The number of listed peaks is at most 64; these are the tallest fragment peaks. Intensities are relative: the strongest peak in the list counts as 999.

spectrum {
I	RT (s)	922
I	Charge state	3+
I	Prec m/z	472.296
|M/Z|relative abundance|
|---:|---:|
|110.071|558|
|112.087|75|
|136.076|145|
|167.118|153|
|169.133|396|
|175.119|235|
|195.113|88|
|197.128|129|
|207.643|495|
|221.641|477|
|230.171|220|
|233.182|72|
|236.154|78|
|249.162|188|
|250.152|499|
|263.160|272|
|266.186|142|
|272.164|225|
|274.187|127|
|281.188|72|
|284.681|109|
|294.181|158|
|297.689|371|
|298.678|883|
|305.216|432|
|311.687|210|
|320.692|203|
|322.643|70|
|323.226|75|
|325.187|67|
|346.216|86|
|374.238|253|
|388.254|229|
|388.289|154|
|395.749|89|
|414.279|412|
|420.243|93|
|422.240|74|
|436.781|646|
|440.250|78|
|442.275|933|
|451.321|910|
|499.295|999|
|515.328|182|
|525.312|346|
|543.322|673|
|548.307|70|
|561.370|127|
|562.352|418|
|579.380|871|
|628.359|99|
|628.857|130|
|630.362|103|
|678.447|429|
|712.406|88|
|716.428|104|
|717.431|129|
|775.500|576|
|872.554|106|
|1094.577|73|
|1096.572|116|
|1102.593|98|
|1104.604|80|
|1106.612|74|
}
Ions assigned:
y1: 451.321
y2: 579.380
y3: 678.447
y4: 775.500
y4 2+: 388.254
y5: 872.554
y5 2+: 436.781
b1: 442.275
b1 2+: 221.641
b2: 543.322
b2 2+: 272.164
b3 2+: 320.692
y2-H2O: 561.370
y2-NH3: 562.352
b2-H2O: 525.312
b2-H2O 2+: 263.160
b3-H2O 2+: 311.687
a1: 414.279
a2: 515.328
int. PP-CO: 167.118
int. PV-CO: 169.133
int. PP: 195.113
int. PV: 197.128
int. PPV: 294.181
int. PVQ: 325.187
int. PPVQ: 422.240
imm H: 110.071
tag ion: 305.216
Interpretation: (+304.21)-HTPPVQK(+304.21) [high, 99%]
Calculated monoisotopic mass: 1413.8589 Da
Intensity explained: 60%
Backbone bonds with an ion: 6 of 6
Protein: Cytochrome c oxidase subunit 3 (MT-CO3, P00414)
Protein positions: 71-77
Measured neutral mass: 1413.866 Da
Peptide ends: one end was not made by the enzyme
Order not shown by the fragments: none

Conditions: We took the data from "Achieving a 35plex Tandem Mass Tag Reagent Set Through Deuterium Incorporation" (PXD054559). The sample comes from Homo sapiens. Conditions of this sample: material: cells. Proteins were proteolysed with trypsin. Fragmentation type: HCD.